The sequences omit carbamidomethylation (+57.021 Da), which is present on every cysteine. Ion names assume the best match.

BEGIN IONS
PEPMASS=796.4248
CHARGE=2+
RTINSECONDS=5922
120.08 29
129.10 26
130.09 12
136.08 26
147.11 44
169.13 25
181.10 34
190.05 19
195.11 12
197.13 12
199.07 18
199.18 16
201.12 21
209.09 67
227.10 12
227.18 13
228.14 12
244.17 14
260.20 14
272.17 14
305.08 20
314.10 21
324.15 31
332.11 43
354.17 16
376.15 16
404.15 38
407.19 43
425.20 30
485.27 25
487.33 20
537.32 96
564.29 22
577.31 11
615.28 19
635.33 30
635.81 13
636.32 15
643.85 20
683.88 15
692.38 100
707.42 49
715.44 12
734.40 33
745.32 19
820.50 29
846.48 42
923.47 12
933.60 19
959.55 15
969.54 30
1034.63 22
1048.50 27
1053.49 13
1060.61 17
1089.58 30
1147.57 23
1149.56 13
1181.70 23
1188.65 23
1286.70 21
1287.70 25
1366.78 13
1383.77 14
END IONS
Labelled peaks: y1-H2O at 129.10 | y1-NH3 at 130.09 | y1 at 147.11 | a2 at 181.10 | b2 at 209.09 | y2 at 260.20 | int. PPE at 324.15 | int. PPET at 425.20 | y4 at 487.33 | b6-H2O at 615.28 | y11(2+) at 643.85 | y12-NH3(2+) at 683.88 | y12(2+) at 692.38 | y6 at 715.44 | y7 at 846.48 | y8 at 959.55 | y9 at 1060.61 | y11 at 1286.70 | y11 isotope at 1287.70 | y12 at 1383.77
Candidates, best first: {"(-17.03)-QPPPETIMEVNLLK": 0.99}
Monoisotopic mass: 1590.8327 Da; Error: +1.5 ppm; Organism: Mus musculus; Neutral mass: 1590.835 Da

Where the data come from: The biological material was derived from Mus musculus. Sample conditions: material: brain tryptic digest; dose: 100 ng peptide injected. Proteins were cut into peptides with trypsin. Note that the data were acquired on Q Exactive with HCD fragmentation.